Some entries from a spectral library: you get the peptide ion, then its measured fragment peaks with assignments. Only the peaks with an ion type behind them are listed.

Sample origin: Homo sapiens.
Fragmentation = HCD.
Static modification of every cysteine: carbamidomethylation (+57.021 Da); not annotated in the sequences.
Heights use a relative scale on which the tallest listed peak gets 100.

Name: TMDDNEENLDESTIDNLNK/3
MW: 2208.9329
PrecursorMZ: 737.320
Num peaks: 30
129.102 30 y1-18
147.113 14 y1
200.139 14 internal NL-28
202.082 29 internal DN-28
205.100 60 a2
217.081 16 internal ES
228.134 18 internal NL
229.118 17 internal LD
230.077 19 internal DN
233.095 23 b2
244.093 17 internal NE
245.076 35 internal DE
261.155 48 y2
343.161 23 internal NLD
374.240 16 y3
488.282 40 y4
603.309 100 y5
689.208 20 b6-17
706.228 23 b6
716.392 76 y6
817.434 67 y7
818.257 14 b7-17
835.271 15 b7
904.470 68 y8
932.293 25 b8-17
949.320 27 b8
1015.508 15 y9-18
1033.518 33 y9
1062.397 14 b9
1148.543 46 y10
Confidence in the match: 99%

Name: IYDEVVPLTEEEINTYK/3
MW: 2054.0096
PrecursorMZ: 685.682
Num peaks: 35
136.077 93 immonium Y
183.151 63 internal PL-28
203.104 25 internal TE-28
211.146 47 internal PL
213.089 18 internal TE-18
229.119 21 internal EV
231.100 28 internal TE
245.079 78 internal DE
249.162 81 a2
277.157 24 b2
279.099 24 internal YD
294.184 39 internal PLT-18
310.178 38 y2
312.193 33 internal PLT
344.148 97 internal DEV
392.183 24 b3
408.143 40 internal YDE
411.226 41 y3
443.217 26 internal DEVV
507.210 62 internal YDEV
521.228 31 b4
525.271 68 y4
592.300 24 a5
620.296 69 b5
638.357 63 y5
659.833 33 y11-18(2+)
668.840 48 y11(2+)
719.368 57 b6
767.399 63 y6
878.435 20 y7-18
896.443 84 y7
1025.482 62 y8
1126.532 100 y9
1318.659 26 y11-18
1336.674 37 y11
Confidence in the match: 99%